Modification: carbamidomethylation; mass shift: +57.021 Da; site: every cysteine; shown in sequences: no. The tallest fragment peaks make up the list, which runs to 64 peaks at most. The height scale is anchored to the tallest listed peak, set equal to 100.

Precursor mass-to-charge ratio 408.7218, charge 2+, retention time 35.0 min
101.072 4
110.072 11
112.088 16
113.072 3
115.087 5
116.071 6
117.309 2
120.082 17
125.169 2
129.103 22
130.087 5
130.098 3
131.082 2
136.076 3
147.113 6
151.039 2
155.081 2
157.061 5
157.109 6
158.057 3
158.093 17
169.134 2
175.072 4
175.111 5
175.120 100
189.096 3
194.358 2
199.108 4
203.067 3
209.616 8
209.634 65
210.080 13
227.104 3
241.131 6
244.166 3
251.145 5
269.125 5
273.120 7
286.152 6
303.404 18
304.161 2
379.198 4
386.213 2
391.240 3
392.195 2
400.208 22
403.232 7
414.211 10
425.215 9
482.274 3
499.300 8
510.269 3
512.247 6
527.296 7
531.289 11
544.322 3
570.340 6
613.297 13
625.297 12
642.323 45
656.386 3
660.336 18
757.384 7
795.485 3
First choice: REAGVER
Posterior probability: 0.95
Calculated monoisotopic mass: 815.4250 Da; Intensity explained: 45%; Cleavages seen: 5 of 6
Explained peaks:
101.072 4 ?
110.072 11 ?
112.088 16 R-NH3 immonium
113.072 3 ?
115.087 5 ?
116.071 6 ?
117.309 2 ?
120.082 17 ?
125.169 2 ?
129.103 22 ?
130.087 5 ?
130.098 3 ?
131.082 2 ?
136.076 3 ?
147.113 6 ?
151.039 2 ?
155.081 2 ?
157.061 5 ?
157.109 6 y1-H2O
158.057 3 ?
158.093 17 y1-NH3
169.134 2 ?
175.072 4 ?
175.111 5 ?
175.120 100 y1
189.096 3 ?
194.358 2 ?
199.108 4 ?
203.067 3 ?
209.616 8 ?
209.634 65 ?
210.080 13 ?
227.104 3 ?
241.131 6 ?
244.166 3 ?
251.145 5 ?
269.125 5 b2-NH3
273.120 7 ?
286.152 6 b2
303.404 18 ?
304.161 2 y2
379.198 4 ?
386.213 2 a4
391.240 3 ?
392.195 2 ?
400.208 22 precursor-NH3++
403.232 7 y3
414.211 10 b4
425.215 9 ?
482.274 3 ?
499.300 8 ?
510.269 3 ?
512.247 6 ?
527.296 7 ?
531.289 11 y5
544.322 3 ?
570.340 6 ?
613.297 13 ?
625.297 12 b6-NH3
642.323 45 b6
656.386 3 ?
660.336 18 y6
757.384 7 ?
795.485 3 ?

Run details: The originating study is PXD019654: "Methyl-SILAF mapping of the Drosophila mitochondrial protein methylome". The sample material stems from Drosophila melanogaster. The proteins had been digested by trypsin. Fragmentation | HCD.